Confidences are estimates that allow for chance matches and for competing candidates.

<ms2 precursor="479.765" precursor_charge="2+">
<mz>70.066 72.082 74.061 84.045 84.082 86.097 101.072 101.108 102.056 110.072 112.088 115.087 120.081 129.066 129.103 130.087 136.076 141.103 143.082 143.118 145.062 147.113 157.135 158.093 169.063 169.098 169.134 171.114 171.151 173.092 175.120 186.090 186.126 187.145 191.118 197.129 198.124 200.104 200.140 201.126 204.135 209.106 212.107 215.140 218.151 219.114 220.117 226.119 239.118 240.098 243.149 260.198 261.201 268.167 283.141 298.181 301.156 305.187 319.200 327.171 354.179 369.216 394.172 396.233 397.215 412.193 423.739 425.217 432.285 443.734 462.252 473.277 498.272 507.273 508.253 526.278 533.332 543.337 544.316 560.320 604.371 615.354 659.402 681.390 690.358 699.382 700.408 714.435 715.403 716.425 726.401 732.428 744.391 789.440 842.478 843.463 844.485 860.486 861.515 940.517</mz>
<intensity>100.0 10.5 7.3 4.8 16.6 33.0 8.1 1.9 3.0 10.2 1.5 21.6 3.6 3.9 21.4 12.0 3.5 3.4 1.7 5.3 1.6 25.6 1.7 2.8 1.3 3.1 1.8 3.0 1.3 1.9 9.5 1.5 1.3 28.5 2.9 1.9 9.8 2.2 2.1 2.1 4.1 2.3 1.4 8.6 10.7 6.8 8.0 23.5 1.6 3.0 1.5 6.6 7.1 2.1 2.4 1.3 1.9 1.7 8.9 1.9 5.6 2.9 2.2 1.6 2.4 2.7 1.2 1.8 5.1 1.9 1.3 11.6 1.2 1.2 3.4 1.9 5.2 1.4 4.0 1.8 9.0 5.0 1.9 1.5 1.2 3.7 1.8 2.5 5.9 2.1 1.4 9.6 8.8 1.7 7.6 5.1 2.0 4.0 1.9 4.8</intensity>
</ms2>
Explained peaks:
70.066,Imm-P
74.061,a1
84.045,Imm-E-H2O
84.082,Imm-K-NH3
86.097,Imm-L/I
101.108,Imm-K
102.056,Imm-E
129.103,y1-H2O
130.087,y1-NH3
147.113,y1
187.145,a2
197.129,b2-H2O
215.140,b2
226.119,int PAG
305.187,y3
327.171,int PAGT
397.215,b4-H2O
473.277,y5
544.316,y6
615.354,y7
744.391,y8
Candidate: TLEAAPAGTK
Conf.: high, 98%
Next best: nothing close
Mods: none | Molecular formula: C41H71N11O15 | Cleavages seen: 6 of 9 | Source protein: Quinolinate synthase (nadA, A0ABY3Z9G7) | Location: 301-310 | Organism: Streptomyces rimosus | Stretches of unproven order: T1-L2, P6-A7, G8-T9

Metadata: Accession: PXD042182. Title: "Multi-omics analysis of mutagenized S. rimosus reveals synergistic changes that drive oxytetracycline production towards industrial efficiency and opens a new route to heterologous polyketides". In terms of species, the sample is from Streptomyces rimosus subsp. rimosus. The sample: material: cells. Proteolytic enzyme: trypsin. Instrument = Q Exactive HF. Charge deconvolution was applied to those fragments whose charge was readable.